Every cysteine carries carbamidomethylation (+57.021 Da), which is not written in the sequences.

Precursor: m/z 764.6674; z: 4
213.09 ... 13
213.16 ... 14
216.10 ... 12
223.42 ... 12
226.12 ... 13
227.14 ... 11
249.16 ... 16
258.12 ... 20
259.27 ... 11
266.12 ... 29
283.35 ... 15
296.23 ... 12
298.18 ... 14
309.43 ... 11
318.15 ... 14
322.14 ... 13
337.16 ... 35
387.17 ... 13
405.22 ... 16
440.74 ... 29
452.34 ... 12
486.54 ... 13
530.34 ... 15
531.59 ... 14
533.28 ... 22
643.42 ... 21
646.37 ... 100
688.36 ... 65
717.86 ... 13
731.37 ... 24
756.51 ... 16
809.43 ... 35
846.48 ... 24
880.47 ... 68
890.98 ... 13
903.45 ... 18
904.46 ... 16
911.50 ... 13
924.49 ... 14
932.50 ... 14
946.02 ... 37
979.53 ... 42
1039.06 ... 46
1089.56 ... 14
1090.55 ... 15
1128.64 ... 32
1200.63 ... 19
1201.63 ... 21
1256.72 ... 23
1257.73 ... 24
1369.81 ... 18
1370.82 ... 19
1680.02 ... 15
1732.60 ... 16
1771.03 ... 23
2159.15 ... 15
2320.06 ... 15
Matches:
  GHAAPVLYAVWAETGYLKENELLNLRK (99%)
Chemical formula: C141H219N37O39; Precursor error: +3.7 ppm; Intensity explained: 56%; Bonds covered: 14 of 26; Measured neutral mass: 3054.640 Da
Interpreted peaks:
213.09 ... 13 none
213.16 ... 14 int. VL
216.10 ... 12 none
223.42 ... 12 none
226.12 ... 13 none
227.14 ... 11 none
249.16 ... 16 none
258.12 ... 20 int. WA
259.27 ... 11 none
266.12 ... 29 b3+
283.35 ... 15 none
296.23 ... 12 none
298.18 ... 14 none
309.43 ... 11 none
318.15 ... 14 none
322.14 ... 13 int. TGY
337.16 ... 35 b4+
387.17 ... 13 int. WAE
405.22 ... 16 b8++
440.74 ... 29 b9++
452.34 ... 12 none
486.54 ... 13 none
530.34 ... 15 y4+
531.59 ... 14 none
533.28 ... 22 b6+
643.42 ... 21 y5+
646.37 ... 100 b7+
688.36 ... 65 none
717.86 ... 13 none
731.37 ... 24 none
756.51 ... 16 y6+
809.43 ... 35 b8+
846.48 ... 24 none
880.47 ... 68 b9+
890.98 ... 13 none
903.45 ... 18 none
904.46 ... 16 none
911.50 ... 13 none
924.49 ... 14 none
932.50 ... 14 none
946.02 ... 37 y16++
979.53 ... 42 b10+
1039.06 ... 46 y17++
1089.56 ... 14 none
1090.55 ... 15 none
1128.64 ... 32 y9+
1200.63 ... 19 none
1201.63 ... 21 none
1256.72 ... 23 y10+
1257.73 ... 24 y10+ isotope
1369.81 ... 18 y11+
1370.82 ... 19 y11+ isotope
1680.02 ... 15 none
1732.60 ... 16 none
1771.03 ... 23 none
2159.15 ... 15 y18-NH3+
2320.06 ... 15 none

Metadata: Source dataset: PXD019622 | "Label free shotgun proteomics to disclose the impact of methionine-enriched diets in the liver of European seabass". Source organism: Dicentrarchus labrax. Recorded for this sample: material: liver; time: 85 days of feeding. Enzyme: trypsin. The measurements were made on Q Exactive.